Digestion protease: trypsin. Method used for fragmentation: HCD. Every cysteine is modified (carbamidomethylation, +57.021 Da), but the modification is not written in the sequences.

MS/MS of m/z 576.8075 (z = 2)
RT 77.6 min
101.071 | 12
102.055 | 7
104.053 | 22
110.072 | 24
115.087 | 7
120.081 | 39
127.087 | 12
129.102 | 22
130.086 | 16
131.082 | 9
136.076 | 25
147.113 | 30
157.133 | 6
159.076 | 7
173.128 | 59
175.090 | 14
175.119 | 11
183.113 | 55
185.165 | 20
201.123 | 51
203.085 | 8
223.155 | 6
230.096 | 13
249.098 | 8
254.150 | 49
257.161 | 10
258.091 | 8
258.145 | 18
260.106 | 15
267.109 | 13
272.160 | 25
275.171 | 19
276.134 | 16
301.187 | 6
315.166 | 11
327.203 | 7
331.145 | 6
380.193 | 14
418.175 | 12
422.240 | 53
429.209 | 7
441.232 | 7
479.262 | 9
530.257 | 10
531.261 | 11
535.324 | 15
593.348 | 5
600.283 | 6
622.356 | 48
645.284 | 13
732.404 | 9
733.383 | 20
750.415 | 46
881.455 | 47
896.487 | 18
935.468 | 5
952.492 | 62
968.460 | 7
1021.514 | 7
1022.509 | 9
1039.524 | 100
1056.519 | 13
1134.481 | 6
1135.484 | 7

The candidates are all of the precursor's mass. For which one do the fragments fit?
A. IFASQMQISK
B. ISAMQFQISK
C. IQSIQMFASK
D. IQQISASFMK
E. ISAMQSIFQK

Choose E, ISAMQSIFQK. b and y ion matches: 2 for A, 10 for B, 2 for C, 2 for D and 13 for E.

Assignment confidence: confident, 99%
Fragment assignments: 101.071 (Imm-Q), 104.053 (Imm-M), 120.081 (Imm-F), 129.102 (y1-H2O), 130.086 (y1-NH3), 131.082 (SA-CO internal), 147.113 (y1), 159.076 (SA internal), 173.128 (a2), 175.090 (AM-CO internal), 183.113 (b2-H2O), 201.123 (b2), 203.085 (AM internal), 254.150 (b3-H2O), 257.161 (y2-H2O), 258.145 (y2-NH3), 260.106 (MQ internal), 272.160 (b3), 275.171 (y2), 276.134 (FQ internal), 331.145 (AMQ internal), 418.175 (SAMQ internal), 422.240 (y3), 441.232 (y7++), 531.261 (b5), 535.324 (y4), 600.283 (b6-H2O), 622.356 (y5), 732.404 (y6-H2O), 733.383 (y6-NH3), 750.415 (y6), 881.455 (y7), 935.468 (y8-NH3), 952.492 (y8), 1021.514 (y9-H2O), 1022.509 (y9-H2O 13C), 1039.524 (y9)